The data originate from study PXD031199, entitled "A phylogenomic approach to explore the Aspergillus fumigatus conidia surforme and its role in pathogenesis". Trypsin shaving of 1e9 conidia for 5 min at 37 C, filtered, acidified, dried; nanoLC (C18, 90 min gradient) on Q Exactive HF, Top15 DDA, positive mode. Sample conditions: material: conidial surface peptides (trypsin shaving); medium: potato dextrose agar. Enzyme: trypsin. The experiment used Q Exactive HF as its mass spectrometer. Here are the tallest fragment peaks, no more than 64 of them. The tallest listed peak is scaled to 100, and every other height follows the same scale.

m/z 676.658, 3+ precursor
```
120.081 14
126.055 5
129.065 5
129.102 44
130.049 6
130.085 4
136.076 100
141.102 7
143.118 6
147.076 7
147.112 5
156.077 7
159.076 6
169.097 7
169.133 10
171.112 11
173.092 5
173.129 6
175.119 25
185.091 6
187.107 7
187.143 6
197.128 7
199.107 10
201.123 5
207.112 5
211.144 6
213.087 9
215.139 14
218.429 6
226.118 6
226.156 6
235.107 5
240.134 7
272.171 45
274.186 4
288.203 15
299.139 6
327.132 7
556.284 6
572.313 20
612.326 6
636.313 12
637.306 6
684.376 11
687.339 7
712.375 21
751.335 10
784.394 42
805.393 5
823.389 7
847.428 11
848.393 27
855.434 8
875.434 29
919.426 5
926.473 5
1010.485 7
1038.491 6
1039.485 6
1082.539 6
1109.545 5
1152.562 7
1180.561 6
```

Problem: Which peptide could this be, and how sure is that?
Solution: GLRNDGVYYAAPDSM[Oxidation]VQR
Est. probability: 0.99

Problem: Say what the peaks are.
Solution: 136.076 = imm. Y, 143.118 = a2, 171.112 = b2, 175.119 = y1, 240.134 = int(AAP), 556.284 = b5, 572.313 = y5-CH4SO, 636.313 = y5, 684.376 = a7, 687.339 = y6-CH4SO, 712.375 = b7, 751.335 = y6, 784.394 = y7-CH4SO, 848.393 = y7, 855.434 = y8-CH4SO, 875.434 = b8, 919.426 = y8, 926.473 = y9-CH4SO, 1038.491 = b9, 1109.545 = b10, 1180.561 = b11

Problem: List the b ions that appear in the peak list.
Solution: b2, b5, b7, b8, b9, b10 and b11.

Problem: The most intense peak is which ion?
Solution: m/z 136.076 is labelled imm. Y, which refers to the immonium ion of tyrosine.

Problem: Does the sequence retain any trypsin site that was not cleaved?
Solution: Uncut after R3; total 1.

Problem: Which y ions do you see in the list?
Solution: y1, y5, y6, y7 and y8.